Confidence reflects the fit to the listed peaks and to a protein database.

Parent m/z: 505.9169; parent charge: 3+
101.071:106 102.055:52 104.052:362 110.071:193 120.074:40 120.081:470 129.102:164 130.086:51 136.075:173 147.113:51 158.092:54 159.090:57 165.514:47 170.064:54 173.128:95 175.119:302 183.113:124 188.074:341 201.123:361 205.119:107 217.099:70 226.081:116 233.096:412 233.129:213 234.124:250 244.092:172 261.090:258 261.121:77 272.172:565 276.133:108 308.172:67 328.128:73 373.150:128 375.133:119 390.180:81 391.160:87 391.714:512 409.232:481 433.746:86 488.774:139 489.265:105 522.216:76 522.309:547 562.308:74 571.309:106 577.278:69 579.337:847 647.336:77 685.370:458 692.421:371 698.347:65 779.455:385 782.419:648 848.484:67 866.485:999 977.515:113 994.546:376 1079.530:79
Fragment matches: 101.071 (immonium Q), 102.055 (immonium E), 104.052 (immonium M), 110.071 (immonium H), 120.081 (immonium F), 158.092 (y1-NH3), 173.128 (int. SL-CO), 175.119 (y1), 183.113 (int. SL-H2O), 201.123 (int. SL), 205.119 (y3++), 226.081 (int. EN-H2O), 233.096 (a2), 244.092 (int. EN), 261.090 (b2), 272.172 (y2), 276.133 (int. FQ), 308.172 (int. GIH), 373.150 (int. ENF-H2O), 375.133 (b3), 390.180 (int. NFQ), 391.160 (int. ENF), 409.232 (y3), 433.746 (y8++), 488.774 (y9-H2O++), 489.265 (y9-NH3++), 562.308 (y5-NH3), 571.309 (y10++), 579.337 (y5), 692.421 (y6), 779.455 (y7), 866.485 (y8), 977.515 (y9-NH3), 994.546 (y9)
Plausible peptides: {"MENFQSSLGIHPR": "almost certain, 99%"}
Modifications: none | Molecular formula: C65H102N20O20S | Intensity explained: 66% | Backbone bonds with an ion: 10 of 12 | Order not fixed by the main ion series: M1-E2, G9-I10

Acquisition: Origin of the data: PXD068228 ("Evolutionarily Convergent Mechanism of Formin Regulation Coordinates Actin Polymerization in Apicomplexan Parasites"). The sample analysed here came from Toxoplasma gondii ME49. The sample: strain: ME49; extract: in-gel tryptic digest. Protein digestion was performed with trypsin. Spectra were acquired on Orbitrap Eclipse.